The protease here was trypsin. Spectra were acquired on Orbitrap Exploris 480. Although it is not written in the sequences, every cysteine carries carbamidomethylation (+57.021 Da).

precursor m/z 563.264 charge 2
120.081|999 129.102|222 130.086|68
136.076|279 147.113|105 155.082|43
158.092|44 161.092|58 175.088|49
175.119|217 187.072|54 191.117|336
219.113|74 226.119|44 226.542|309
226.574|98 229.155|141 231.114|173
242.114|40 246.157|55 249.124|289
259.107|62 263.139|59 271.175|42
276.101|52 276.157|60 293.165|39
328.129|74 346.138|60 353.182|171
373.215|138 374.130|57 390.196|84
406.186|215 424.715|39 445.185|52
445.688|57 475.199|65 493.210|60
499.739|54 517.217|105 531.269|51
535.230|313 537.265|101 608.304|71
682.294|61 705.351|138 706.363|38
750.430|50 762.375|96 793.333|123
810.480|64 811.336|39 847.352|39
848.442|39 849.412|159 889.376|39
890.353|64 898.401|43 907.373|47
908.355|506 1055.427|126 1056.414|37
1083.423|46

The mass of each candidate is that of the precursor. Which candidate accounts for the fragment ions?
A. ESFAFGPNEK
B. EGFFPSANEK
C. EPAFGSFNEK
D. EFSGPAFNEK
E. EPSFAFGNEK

D. Number of matched b and y ions: 4 for A, 4 for B, 4 for C, 9 for D and 3 for E.

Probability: 0.99
Ion assignments:
immonium F 120.08
y1-H2O 129.10
y1-NH3 130.09
y1 147.11
internal GPA 226.12
internal SGP 242.11
a2 249.12
b2-H2O 259.11
y2 276.16
b3-H2O 346.14
y6 2+ 353.18
y3 390.20
y4 537.27
y5 608.30
y6 705.35
y7 762.38
y8 849.41